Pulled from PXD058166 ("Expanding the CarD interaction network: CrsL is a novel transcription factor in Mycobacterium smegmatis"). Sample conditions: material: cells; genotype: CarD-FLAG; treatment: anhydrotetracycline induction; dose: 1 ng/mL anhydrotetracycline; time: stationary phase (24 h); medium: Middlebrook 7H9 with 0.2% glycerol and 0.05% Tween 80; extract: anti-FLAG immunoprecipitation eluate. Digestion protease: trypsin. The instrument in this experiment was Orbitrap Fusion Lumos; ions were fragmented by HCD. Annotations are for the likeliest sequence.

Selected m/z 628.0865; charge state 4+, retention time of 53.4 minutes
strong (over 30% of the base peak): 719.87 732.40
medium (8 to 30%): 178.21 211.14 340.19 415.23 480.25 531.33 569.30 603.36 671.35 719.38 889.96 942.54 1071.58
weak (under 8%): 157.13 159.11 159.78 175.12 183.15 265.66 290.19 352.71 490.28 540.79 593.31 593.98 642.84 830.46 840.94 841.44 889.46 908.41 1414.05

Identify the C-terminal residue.
Arginine, R.

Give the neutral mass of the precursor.
The calculation (m/z − 1.00728) × 4 returns 2508.317 Da.

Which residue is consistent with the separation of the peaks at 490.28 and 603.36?
Observed 113.08, residue mass 113.08, matched to leucine or isoleucine (L/I).

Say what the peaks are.
y1 +R at 175.12; y4 +SLR at 531.33; y9^2+ at 540.79; y10^2+ +G at 569.30; y11^2+ +F at 642.84; y12^2+ +G at 671.35; y13^2+ +P at 719.87; y13^3+ at 480.25; y15^2+ +LE at 840.94; y16^2+ +P at 889.46; y16^3+ at 593.31; b4 at 490.28; b5 +I at 603.36; b6 +E at 732.40; b7^2+ +P at 415.23; b8 +L at 942.54; b9 +E at 1071.58; internal PL-28 at 183.15; internal PL at 211.14; internal IEP at 340.19; y15^2+ M+1 at 841.44; y16^2+ M+1 at 889.96

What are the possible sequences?
SRFVIEPLEPGFGYTLGN[Deamidated]SLRR
Match confidence: 0.95

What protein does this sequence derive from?
DNA-directed RNA polymerase subunit alpha (rpoA, A0QSL8), residues 19 to 40.

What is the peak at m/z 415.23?
m/z 415.23 corresponds to b7^2+, i.e. the first 7 residues (SRFVIEP), charge 2+.

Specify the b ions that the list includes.
b4, b5, b6, b7, b8 and b9.

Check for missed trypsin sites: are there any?
The peptide has 2, after R2 and R21.